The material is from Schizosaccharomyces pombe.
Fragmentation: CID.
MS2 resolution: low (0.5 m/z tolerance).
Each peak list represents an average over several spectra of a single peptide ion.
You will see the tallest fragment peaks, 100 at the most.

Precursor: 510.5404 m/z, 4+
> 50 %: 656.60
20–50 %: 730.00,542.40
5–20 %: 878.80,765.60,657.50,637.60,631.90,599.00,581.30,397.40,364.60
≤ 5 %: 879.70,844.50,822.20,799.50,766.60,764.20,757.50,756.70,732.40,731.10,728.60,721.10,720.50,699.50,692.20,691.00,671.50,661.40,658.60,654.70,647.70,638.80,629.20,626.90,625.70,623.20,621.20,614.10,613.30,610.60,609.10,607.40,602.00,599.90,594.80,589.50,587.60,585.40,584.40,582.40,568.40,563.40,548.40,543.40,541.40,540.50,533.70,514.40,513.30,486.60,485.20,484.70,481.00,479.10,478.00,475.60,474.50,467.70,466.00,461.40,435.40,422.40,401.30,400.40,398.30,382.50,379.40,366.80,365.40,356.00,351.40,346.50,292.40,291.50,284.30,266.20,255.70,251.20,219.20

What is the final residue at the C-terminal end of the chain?
Lysine, i.e. K.

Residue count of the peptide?
Peptide length = 18 residues.

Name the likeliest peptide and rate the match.
RATALADRLDLDFALIHK, near certain

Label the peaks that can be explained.
  656.60 b(12)^2
  730.00 b(13)^2
  542.40 b(10)^2
  765.60 b(14)^2
  599.00 b(11)^2
  581.30 y(5)
  878.80 b(16)^2
  397.40 y(3)
  822.20 b(15)^2
  400.40 b(4)
  582.40 y(5)+i
  284.30 y(2)
  764.20 y(13)^2

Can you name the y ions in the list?
y2, y3, y5 and y13.